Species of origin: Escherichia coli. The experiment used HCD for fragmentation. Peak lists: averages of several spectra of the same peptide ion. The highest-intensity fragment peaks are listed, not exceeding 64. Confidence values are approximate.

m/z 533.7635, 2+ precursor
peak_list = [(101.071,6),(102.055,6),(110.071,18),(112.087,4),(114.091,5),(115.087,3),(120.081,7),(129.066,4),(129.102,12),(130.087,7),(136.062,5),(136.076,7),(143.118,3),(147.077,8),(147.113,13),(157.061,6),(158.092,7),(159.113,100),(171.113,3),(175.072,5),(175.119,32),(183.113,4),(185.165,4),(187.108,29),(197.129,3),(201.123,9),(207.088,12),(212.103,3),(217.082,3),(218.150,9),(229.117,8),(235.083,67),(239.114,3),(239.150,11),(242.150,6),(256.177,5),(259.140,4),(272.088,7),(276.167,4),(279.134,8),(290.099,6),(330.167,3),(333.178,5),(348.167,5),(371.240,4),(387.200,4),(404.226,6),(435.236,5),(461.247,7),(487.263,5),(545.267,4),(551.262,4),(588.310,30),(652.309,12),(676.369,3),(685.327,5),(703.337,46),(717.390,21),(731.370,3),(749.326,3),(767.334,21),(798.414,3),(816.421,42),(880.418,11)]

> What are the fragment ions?
y1 +R	175.119
y2 +T	276.167
y3 +Q	404.226
y4 +M[Oxidation]	551.262
y5 +T	652.309
y6 +D	767.334
y7 +I	880.418
b2 +SV	187.108
y1-NH3	158.092
y2-NH3	259.140
y3-NH3	387.200
y4-CH4SO	487.263
y5-CH4SO	588.310
y6-CH4SO	703.337
y6-H2O	749.326
y7-CH4SO	816.421
a2	159.113
IDT internal	330.167
Imm-Q	101.071
Imm-R-NH3	112.087

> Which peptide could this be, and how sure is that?
1) SVIDTM[Oxidation]QTR [0.99]